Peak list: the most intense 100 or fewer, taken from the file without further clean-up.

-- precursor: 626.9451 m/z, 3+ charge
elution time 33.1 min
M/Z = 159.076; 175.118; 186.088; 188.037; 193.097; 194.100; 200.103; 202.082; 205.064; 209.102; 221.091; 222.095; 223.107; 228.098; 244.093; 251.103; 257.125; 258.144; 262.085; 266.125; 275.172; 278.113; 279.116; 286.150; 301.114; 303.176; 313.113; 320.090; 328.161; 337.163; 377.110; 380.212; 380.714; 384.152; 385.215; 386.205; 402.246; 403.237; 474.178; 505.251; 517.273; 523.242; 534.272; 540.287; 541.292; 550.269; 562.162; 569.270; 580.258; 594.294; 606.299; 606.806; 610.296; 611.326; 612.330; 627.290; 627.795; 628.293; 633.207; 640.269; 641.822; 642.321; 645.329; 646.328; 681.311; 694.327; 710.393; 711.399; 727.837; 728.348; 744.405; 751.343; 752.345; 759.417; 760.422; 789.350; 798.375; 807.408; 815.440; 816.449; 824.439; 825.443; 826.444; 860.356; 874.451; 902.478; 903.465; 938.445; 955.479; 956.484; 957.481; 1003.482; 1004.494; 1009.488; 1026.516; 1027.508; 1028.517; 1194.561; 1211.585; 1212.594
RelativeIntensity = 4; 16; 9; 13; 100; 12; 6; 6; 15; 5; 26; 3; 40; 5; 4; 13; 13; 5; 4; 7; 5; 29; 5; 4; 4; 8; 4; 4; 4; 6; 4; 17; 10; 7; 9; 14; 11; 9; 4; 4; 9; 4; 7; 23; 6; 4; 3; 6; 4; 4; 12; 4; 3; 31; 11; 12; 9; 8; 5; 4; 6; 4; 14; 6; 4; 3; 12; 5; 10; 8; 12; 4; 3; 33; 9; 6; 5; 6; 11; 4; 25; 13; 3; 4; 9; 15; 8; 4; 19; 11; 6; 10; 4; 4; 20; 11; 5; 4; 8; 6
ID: GYGM[+15.9949]GDAGQAMNVAHQQK
P(correct): 99%
Source protein: Pyruvate dehydrogenase E1 component (aceE, Q1LP44)
Location: 399-416
Neutral mass: 1877.813 Da
Order not shown by the fragments: G1-Y2, G5-D6, G8-Q9, Q17-K18
Annotated peaks: 193.10 a2, 611.33 y5, 278.11 b3, 221.09 b2, 824.44 y7, 540.29 y4, 1026.52 y9, 955.48 y8, 205.06 internal GM[+15.9949], 386.21 y3-NH3, 257.13 internal QQ, 825.44 y7 iso1, 194.10 a2 iso1, 606.30 y11^2, 710.39 y6, 956.48 y8 iso1, 612.33 y5 iso1, 727.84 y14^2, 385.22 y3-H2O, 186.09 internal GQ, 403.24 y3, 1211.59 y11, 266.13 internal HQ, 1212.59 y11 iso1, 200.10 internal QA, 541.29 y4 iso1, 641.82 y12^2, 337.16 internal AHQ, 807.41 y7-NH3, 957.48 y8 iso2, 569.27 y10-NH3^2, 258.14 y2-NH3, 711.40 y6 iso1, 275.17 y2, 209.10 internal AH, 279.12 b3 iso1, 328.16 internal AGQA, 594.29 y5-NH3, 377.11 internal GM[+15.9949]GD, 244.09 internal GDA, 1009.49 y9-NH3, 1194.56 y11-NH3, 642.32 y12^2 iso1, 938.45 y8-NH3, 505.25 y9-NH3^2, 860.36 b10-CH4SO, 320.09 internal M[+15.9949]GD, 606.81 y11^2 iso1, 262.09 internal GM[+15.9949]G, 301.11 internal GDAG, 222.10 b2 iso1, 826.44 y7 iso2

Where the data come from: The sample is from Cupriavidus metallidurans CH34. Sample details: medium: Tris-buffered mineral salt medium with sodium gluconate. The sample was digested using trypsin. Spectra were recorded on Orbitrap Exploris 480 using HCD fragmentation.